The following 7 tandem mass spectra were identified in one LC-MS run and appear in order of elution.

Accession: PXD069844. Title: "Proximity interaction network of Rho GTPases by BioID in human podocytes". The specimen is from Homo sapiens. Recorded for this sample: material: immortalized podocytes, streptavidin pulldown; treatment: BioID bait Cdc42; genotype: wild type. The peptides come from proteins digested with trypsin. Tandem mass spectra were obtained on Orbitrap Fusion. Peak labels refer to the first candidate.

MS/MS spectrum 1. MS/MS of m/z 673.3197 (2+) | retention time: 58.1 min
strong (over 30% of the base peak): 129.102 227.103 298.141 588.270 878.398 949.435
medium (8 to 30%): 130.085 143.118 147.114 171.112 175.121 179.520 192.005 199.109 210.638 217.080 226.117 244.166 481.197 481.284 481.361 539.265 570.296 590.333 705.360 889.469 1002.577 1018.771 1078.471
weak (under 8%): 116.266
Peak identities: y1 at 147.114 | y8 at 878.398 | y9 at 949.435 | y10 at 1078.471 | y11++ at 588.270 | b2 at 171.112 | y1-H2O at 129.102 | y1-NH3 at 130.085 | b8-H2O at 705.360 | a2 at 143.118 | PE-CO internal at 199.109 | PE internal at 227.103 | PEA internal at 298.141
Best match: AVPEAPGTVEC[Carboxymethyl]SK
Confidence in the match: fairly confident
Elemental formula: C56H92N14O22S | Backbone bonds with an ion: 5 of 12 | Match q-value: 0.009 | Source protein: Rho GTPase-activating protein 31 (ARHGAP31, Q2M1Z3)

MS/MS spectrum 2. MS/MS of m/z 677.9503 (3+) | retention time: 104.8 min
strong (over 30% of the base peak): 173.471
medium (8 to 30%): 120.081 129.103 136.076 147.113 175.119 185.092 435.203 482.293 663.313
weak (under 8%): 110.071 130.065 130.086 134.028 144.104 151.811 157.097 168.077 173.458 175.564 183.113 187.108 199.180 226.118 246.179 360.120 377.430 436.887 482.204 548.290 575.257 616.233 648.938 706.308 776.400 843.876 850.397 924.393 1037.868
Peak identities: y1 at 175.119 | y3 at 435.203 | y4 at 548.290 | y5 at 663.313 | y6 at 776.400 | y13++ at 843.876 | y14++ at 924.393 | y15+++ at 648.938 | b2 at 185.092 | a2 at 157.097 | imm. Y at 136.076
Best match: SPC[Carboxymethyl]YIDKDC[Carboxymethyl]DLDIVC[Carboxymethyl]R
Confidence in the match: fairly confident
Elemental formula: C83H130N20O33S3 | Backbone bonds with an ion: 8 of 15 | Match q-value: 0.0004 | Source protein: Aldehyde dehydrogenase family 3 member A2 (ALDH3A2, P51648)

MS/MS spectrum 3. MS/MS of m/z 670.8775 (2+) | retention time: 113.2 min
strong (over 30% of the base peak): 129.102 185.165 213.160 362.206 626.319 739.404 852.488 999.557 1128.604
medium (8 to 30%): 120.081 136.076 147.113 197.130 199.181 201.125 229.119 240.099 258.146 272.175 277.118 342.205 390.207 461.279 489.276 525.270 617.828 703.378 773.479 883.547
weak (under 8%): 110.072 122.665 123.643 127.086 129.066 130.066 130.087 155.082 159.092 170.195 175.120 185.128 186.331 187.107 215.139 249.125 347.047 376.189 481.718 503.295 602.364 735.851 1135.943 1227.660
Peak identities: y1 at 147.113 | y3 at 362.206 | y4 at 525.270 | y5 at 626.319 | y6 at 739.404 | y7 at 852.488 | y8 at 999.557 | y9 at 1128.604 | y10 at 1227.660 | b2 at 213.160 | b3 at 342.205 | b4 at 489.276 | b5 at 602.364 | y1-H2O at 129.102 | y1-NH3 at 130.087 | y2-NH3 at 258.146 | a2 at 185.165 | a4 at 461.279 | IT-H2O internal at 197.130 | VE-CO internal at 201.125 | IT internal at 215.139 | VE internal at 229.119 | EF-CO internal at 249.125 | EF internal at 277.118 | VEF internal at 376.189 | EFL internal at 390.207 | imm. F at 120.081 | imm. Y at 136.076
Best match: LVEFLITYSQK
Confidence in the match: confident
Elemental formula: C64H101N13O18 | Backbone bonds with an ion: 9 of 10 | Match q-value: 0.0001 | Source protein: Rho GTPase-activating protein 29 (ARHGAP29, Q52LW3)

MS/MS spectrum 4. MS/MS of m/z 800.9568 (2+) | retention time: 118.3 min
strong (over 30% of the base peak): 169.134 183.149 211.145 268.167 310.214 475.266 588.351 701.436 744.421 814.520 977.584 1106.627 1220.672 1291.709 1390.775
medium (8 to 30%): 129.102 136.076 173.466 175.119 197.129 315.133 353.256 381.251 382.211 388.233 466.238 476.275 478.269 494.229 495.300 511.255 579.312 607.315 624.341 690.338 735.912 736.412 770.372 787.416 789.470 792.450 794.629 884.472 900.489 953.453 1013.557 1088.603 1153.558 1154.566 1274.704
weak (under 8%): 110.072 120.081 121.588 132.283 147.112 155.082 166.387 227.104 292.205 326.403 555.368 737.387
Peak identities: y1 at 175.119 | y4 at 388.233 | y5 at 475.266 | y6 at 588.351 | y7 at 701.436 | y8 at 814.520 | y9 at 977.584 | y10 at 1106.627 | y11 at 1220.672 | y12 at 1291.709 | y13 at 1390.775 | y14++ at 744.421 | b2 at 211.145 | b3 at 310.214 | b4 at 381.251 | b5 at 495.300 | b6 at 624.341 | b8 at 900.489 | y14-NH3++ at 735.912 | b3-H2O at 292.205 | b5-NH3 at 478.269 | b6-NH3 at 607.315 | b7-NH3 at 770.372 | a2 at 183.149 | a4 at 353.256 | p-NH3++ at 792.450 | PV-CO internal at 169.134 | PV internal at 197.129 | PVA internal at 268.167 | ANE internal at 315.133 | PVAN internal at 382.211 | PVANE internal at 511.255 | imm. Y at 136.076 | y14-NH3++ iso1 at 736.412
Best match: LPVANEYLLLSGGVR
Confidence in the match: confident
Elemental formula: C73H121N19O21 | Backbone bonds with an ion: 12 of 14 | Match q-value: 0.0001 | Source protein: Nucleotidyltransferase MB21D2 (MB21D2, Q8IYB1)

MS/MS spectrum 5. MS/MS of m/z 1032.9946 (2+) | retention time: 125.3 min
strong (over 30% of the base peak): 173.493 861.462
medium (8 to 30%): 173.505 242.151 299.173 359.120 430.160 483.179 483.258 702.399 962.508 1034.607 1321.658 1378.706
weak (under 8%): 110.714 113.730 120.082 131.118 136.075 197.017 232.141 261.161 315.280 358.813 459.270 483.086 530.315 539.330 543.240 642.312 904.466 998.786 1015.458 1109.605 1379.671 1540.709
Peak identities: y2 at 232.141 | y4 at 459.270 | y8 at 861.462 | y9 at 962.508 | y12 at 1321.658 | b2 at 242.151 | b3 at 299.173 | imm. F at 120.082
Best match: LQGINC[Carboxymethyl]GPDFTPSFANLGR
Confidence in the match: fairly confident
Elemental formula: C90H137N25O29S | Backbone bonds with an ion: 7 of 18 | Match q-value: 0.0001 | Source protein: Eukaryotic translation initiation factor 4 gamma 1 (EIF4G1, Q04637)

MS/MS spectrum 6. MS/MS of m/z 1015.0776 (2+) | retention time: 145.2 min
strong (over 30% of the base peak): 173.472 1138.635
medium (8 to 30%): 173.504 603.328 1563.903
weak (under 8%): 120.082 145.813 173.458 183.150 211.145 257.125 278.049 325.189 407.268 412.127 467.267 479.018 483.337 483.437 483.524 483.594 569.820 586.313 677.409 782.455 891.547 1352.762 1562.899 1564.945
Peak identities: y5 at 603.328 | y10 at 1138.635 | y10++ at 569.820 | y12 at 1352.762 | y14 at 1562.899 | b3 at 257.125 | b5 at 467.267 | b7 at 677.409 | b9 at 891.547 | LVPP internal at 407.268 | imm. F at 120.082 | y14 iso1 at 1563.903
Best match: AGQPLPLTLPPELVPPSFR
Confidence in the match: fairly confident
Elemental formula: C96H153N23O25 | Backbone bonds with an ion: 5 of 18 | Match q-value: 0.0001 | Source protein: Intersectin-2 (ITSN2, Q9NZM3)

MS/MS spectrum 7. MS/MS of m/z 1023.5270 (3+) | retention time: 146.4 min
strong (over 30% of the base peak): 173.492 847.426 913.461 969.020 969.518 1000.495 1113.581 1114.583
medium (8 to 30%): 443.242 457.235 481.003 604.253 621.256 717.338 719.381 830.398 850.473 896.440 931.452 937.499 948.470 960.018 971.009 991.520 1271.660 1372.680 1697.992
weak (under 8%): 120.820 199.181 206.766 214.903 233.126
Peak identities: y4 at 443.242 | y5 at 604.253 | y6 at 717.338 | y8 at 913.461 | y8++ at 457.235 | y9 at 1000.495 | y10 at 1113.581 | y12 at 1271.660 | y19++ at 969.020 | b7 at 847.426 | b8 at 948.470 | y8-NH3 at 896.440 | y19-H2O++ at 960.018 | b7-NH3 at 830.398 | b8-NH3 at 931.452 | a2 at 199.181 | y19++ iso1 at 969.518 | y10 iso1 at 1114.583
Best match: LLDEYNVTPSPPGTVLTSALSPVIC[Carboxymethyl]GPNR
Confidence in the match: fairly confident
Elemental formula: C135H218N34O45S | Backbone bonds with an ion: 10 of 28 | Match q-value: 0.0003 | Source protein: Neurogenic locus notch homolog protein 2 (NOTCH2, Q04721)